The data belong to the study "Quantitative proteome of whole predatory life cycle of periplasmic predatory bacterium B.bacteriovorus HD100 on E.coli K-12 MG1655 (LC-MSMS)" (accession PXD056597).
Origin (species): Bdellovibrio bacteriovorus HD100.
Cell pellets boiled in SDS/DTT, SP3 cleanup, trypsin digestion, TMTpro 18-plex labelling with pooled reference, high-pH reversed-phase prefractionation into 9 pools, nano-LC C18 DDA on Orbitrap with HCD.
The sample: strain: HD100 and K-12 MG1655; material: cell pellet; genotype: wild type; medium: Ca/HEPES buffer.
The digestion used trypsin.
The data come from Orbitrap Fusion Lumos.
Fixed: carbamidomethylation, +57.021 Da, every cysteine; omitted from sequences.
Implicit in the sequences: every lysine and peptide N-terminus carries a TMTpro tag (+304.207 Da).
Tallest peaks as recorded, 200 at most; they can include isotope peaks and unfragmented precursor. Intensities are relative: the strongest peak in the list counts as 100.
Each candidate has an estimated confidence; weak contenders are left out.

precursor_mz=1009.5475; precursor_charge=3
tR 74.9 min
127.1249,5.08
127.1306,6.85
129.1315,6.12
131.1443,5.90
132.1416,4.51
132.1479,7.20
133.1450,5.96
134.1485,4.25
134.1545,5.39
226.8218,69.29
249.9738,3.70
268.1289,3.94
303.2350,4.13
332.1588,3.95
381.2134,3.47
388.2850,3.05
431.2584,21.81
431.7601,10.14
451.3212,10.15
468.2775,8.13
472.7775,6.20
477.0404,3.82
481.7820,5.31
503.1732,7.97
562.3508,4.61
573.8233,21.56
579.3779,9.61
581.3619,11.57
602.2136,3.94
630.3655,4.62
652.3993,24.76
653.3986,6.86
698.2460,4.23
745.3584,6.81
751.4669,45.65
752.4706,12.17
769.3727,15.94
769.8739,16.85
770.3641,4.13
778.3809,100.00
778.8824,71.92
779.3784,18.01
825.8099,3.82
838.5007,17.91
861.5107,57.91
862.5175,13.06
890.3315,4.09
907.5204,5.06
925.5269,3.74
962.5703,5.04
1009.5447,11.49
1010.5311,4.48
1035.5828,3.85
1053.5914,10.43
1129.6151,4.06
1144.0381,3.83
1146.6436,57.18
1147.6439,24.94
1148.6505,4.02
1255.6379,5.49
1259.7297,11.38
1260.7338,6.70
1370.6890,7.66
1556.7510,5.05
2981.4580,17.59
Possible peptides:
1. YLAVSSQSDDNALVLPSTPGQQK | 0.99
Mass error: -0.3 ppm
Share of listed intensity explained: 57%
Cleavages seen: 15 of 22
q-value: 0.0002
From protein: Peptidase T (pepT, Q6MJ83)
Position in protein: 21-43
Matched peaks: 451.3212 [y1], 579.3779 [y2], 861.5107 [y5], 431.2584 [y5(2+)], 962.5703 [y6], 481.7820 [y6(2+)], 1146.6436 [y8], 573.8233 [y8(2+)], 1259.7297 [y9], 630.3655 [y9(2+)], 468.2775 [b1], 581.3619 [b2], 652.3993 [b3], 751.4669 [b4], 838.5007 [b5], 925.5269 [b6], 1053.5914 [b7], 1255.6379 [b9], 1370.6890 [b10], 562.3508 [y2-NH3], 472.7775 [y6-H2O(2+)], 1129.6151 [y8-NH3], 907.5204 [b6-H2O], 1035.5828 [b7-H2O], 1009.5447 [precursor(3+)], 127.1249 [reporter ion], 127.1306 [reporter ion], 129.1315 [reporter ion], 131.1443 [reporter ion], 132.1416 [reporter ion], 132.1479 [reporter ion], 133.1450 [reporter ion], 134.1485 [reporter ion], 134.1545 [reporter ion], 431.7601 [y5(2+) M+1], 653.3986 [b3 M+1], 752.4706 [b4 M+1], 862.5175 [y5 M+1], 1147.6439 [y8 M+1], 1148.6505 [y8 M+2], 1260.7338 [y9 M+1]